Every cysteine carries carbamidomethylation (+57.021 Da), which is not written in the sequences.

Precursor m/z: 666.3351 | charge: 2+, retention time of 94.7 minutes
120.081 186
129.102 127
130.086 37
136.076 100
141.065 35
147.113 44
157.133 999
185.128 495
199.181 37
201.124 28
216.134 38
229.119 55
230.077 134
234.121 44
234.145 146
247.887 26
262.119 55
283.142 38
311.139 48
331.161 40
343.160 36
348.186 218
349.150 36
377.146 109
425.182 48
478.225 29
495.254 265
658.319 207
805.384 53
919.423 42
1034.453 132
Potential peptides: {"ALLDNFYFNSK": "99%"}
Elemental formula: C63H90N14O18
Calculated monoisotopic mass: 1330.6558 Da
Matched intensity: 97%
Cleavages seen: 9 of 10
Neutral mass: 1330.656 Da
Residues the ladder does not order: A1-L2
Interpreted peaks:
147.113 → y1
234.145 → y2
348.186 → y3
495.254 → y4
658.319 → y5
805.384 → y6
919.423 → y7
1034.453 → y8
185.128 → b2
129.102 → y1-H2O
130.086 → y1-NH3
216.134 → y2-H2O
331.161 → y3-NH3
478.225 → y4-NH3
157.133 → a2
201.124 → LD-CO internal
229.119 → LD internal
230.077 → DN internal
234.121 → NF-CO internal
262.119 → NF internal
283.142 → FY-CO internal
311.139 → FY internal
343.160 → LDN internal
349.150 → FNS internal
377.146 → DNF internal
425.182 → NFY internal
120.081 → F immonium
136.076 → Y immonium

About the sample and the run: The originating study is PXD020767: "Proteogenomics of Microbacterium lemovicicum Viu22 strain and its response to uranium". Species sampled: Microbacterium sp. LEw-1055. Experimental condition: strain: Viu22. Cleaved with trypsin. Instrument = Q Exactive HF.